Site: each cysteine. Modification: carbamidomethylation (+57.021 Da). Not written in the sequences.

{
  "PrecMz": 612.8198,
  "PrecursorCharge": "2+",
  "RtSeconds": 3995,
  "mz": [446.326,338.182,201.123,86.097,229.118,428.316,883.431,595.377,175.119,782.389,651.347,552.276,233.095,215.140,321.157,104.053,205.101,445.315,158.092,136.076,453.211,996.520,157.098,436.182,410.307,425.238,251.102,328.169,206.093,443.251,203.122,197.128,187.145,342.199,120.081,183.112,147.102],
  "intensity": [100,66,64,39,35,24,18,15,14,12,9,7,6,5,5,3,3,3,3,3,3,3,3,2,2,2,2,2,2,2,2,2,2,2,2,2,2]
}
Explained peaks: 175.12 -> y1; 338.18 -> y2; 453.21 -> y3; 552.28 -> y4; 651.35 -> y5; 782.39 -> y6; 883.43 -> y7; 996.52 -> y8; 229.12 -> b2; 342.20 -> b3; 443.25 -> b4; 158.09 -> y1-NH3; 321.16 -> y2-NH3; 436.18 -> y3-NH3; 425.24 -> b4-H2O; 201.12 -> a2; 187.15 -> internal-LT-CO; 197.13 -> internal-LT-H2O; 205.10 -> internal-TM-CO; 215.14 -> internal-LT; 233.10 -> internal-TM; 86.10 -> imm L/I; 104.05 -> imm M; 136.08 -> imm Y
ID: DLLTMVVDYR [0.99]
Mods: none
Mass error: +2.5 ppm
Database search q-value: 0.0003
Taxon: Homo sapiens
Neutral mass: 1223.625 Da

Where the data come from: Species sampled: Homo sapiens. Cryo-milled skin was extracted step-wise into a cellular fraction (NaCl/CHAPS), a soluble ECM fraction (chaotrope) and an insoluble ECM fraction (CNBr digest). Each fraction was digested by FASP with trypsin and analysed by nanoLC C18 120-min gradient on an LTQ Orbitrap Velos with top-20 CID. Sample conditions: material: skin, forearm (sun-exposed); extract: cellular fraction (NaCl/CHAPS). The peptides result from digestion with trypsin. The mass spectrometer was LTQ Orbitrap Velos.